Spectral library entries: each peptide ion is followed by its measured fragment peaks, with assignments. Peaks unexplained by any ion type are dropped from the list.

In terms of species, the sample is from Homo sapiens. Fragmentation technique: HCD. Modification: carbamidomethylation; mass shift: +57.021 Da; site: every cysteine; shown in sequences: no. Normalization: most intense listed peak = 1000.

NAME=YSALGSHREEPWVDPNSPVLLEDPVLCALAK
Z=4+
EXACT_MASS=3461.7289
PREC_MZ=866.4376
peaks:
243.133  106 = internal LE
281.123  94 = internal PNS-H2O
299.134  98 = internal PNS
310.211  111 = internal PVL
331.232  71 = y3+
345.158  85 = internal LCA
356.216  46 = internal LLE
358.160  134 = internal LED
402.270  96 = y4+
436.256  386 = y8++
471.243  72 = internal LLED
493.771  50 = y9++
495.258  115 = internal PNSPV
498.232  64 = internal PWVD
541.280  48 = internal PVLCA
562.300  235 = y5+
565.763  66 = b10++
608.340  53 = internal PNSPVL
642.627  134 = b17+++
675.388  344 = y6+
707.329  90 = b12++
756.863  181 = b13++
774.455  131 = y7+
814.375  639 = b14++
871.504  1000 = y8+
919.923  160 = b16++
954.433  581 = b17-H2O++
963.439  405 = b17++
986.531  502 = y9+
1052.496  50 = b19-H2O++
1061.501  715 = b19++
1097.561  50 = y10-H2O+
1115.573  408 = y10+
1118.041  409 = b20++
1130.516  173 = b10+
1174.578  68 = b21++
1228.658  146 = y11+
1296.619  70 = b23++
1512.721  103 = b13+
1627.748  255 = b14+
END
How sure: secure

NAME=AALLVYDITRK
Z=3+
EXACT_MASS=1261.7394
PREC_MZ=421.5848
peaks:
115.086  286 = a2+
129.103  23 = y1-H2O+
136.075  414 = immonium Y
143.081  174 = b2+
147.113  13 = y1+
157.133  82 = internal AL-CO
185.128  88 = internal AL
185.164  257 = internal LV-CO
199.180  352 = internal LL-CO
213.159  115 = internal LV
227.174  339 = internal LL
235.143  151 = internal VY-CO
251.102  28 = internal YD-CO
256.164  153 = b3+
259.176  29 = y4++
263.138  46 = internal VY
279.096  71 = internal YD
298.211  93 = internal ALL
303.214  37 = y2+
326.243  47 = internal LLV
341.254  20 = a4+
369.247  44 = b4+
378.164  55 = internal VYD
397.279  23 = internal ALLV
398.220  226 = y6++
404.260  138 = y3+
447.754  290 = y7++
517.344  313 = y4+
560.837  108 = y9++
614.359  22 = y5-H2O+
615.349  25 = y5-NH3+
632.370  539 = y5+
777.424  34 = y6-H2O+
778.412  34 = y6-NH3+
795.432  1000 = y6+
876.494  11 = y7-H2O+
894.500  484 = y7+
1007.586  90 = y8+
END
How sure: secure

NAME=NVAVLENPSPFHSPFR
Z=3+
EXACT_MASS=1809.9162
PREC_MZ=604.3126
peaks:
110.071  17 = immonium H
120.080  15 = immonium F
143.118  55 = internal VA-CO
171.113  75 = internal VA
175.119  30 = y1+
185.092  15 = internal PS
186.124  1000 = a2+
197.091  61 = b2-NH3+
212.102  23 = internal NP
214.119  540 = b2+
215.140  16 = internal LE-CO
243.134  85 = internal LE
257.159  18 = a3+
267.145  57 = b3-H2O+
268.128  65 = b3-NH3+
284.196  65 = internal AVL
285.156  339 = b3+
357.177  68 = internal LEN
384.224  77 = b4+
413.242  23 = internal AVLE
419.240  72 = y3+
506.272  126 = y4+
536.270  20 = y9++
593.299  19 = y10++
643.332  67 = y5+
714.357  70 = y12++
763.894  67 = y13++
790.404  28 = y6+
799.412  182 = y14++
887.451  154 = y7+
1071.536  256 = y9+
1185.579  74 = y10+
1314.625  19 = y11+
1427.693  17 = y12+
END
How sure: secure

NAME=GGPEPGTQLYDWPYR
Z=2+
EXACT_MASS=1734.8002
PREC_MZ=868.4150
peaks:
127.088  24 = internal GP-CO
136.077  34 = immonium Y
155.083  93 = internal GP
159.078  27 = internal GT
175.121  100 = y1+
199.110  114 = internal PE-CO
212.105  189 = b3+
227.105  349 = internal PE
238.120  43 = internal PGT-H2O
256.131  52 = internal PGT
284.127  22 = internal GPE
313.155  102 = a4+
321.159  23 = y2-NH3+
323.137  26 = b4-H2O+
338.185  30 = y2+
341.148  68 = b4+
384.192  74 = internal PGTQ
418.211  51 = y3-NH3+
435.239  314 = y3+
477.213  24 = b6-H2O+
497.280  58 = internal PGTQL
603.305  31 = y4-H2O+
604.299  54 = y4-NH3+
621.320  1000 = y4+
660.341  26 = internal PGTQLY
689.339  76 = y11-H2O++
698.345  193 = y11++
736.351  123 = y5+
899.412  218 = y6+
1012.497  184 = y7+
1122.549  31 = y8-H2O+
1123.536  39 = y8-NH3+
1140.559  68 = y8+
1241.608  43 = y9+
1242.614  47 = y9+ iso1
1377.662  31 = y11-H2O+
1378.660  35 = y11-NH3+
1395.686  428 = y11+
END
How sure: secure

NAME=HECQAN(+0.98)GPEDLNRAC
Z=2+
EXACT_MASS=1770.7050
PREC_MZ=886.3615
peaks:
110.072  273 = immonium H
249.097  98 = b2-H2O+
267.109  598 = b2+
427.137  142 = b3+
555.202  94 = b4+
626.232  331 = b5+
633.312  309 = y5+
741.264  820 = b6+
748.342  84 = y6+
877.353  366 = precursor-H2O++
877.842  293 = precursor-NH3++
974.427  115 = y8+
1031.456  1000 = y9+
1128.474  82 = y10-H2O+
1146.473  372 = y10+
1505.589  129 = y13+
END
How sure: secure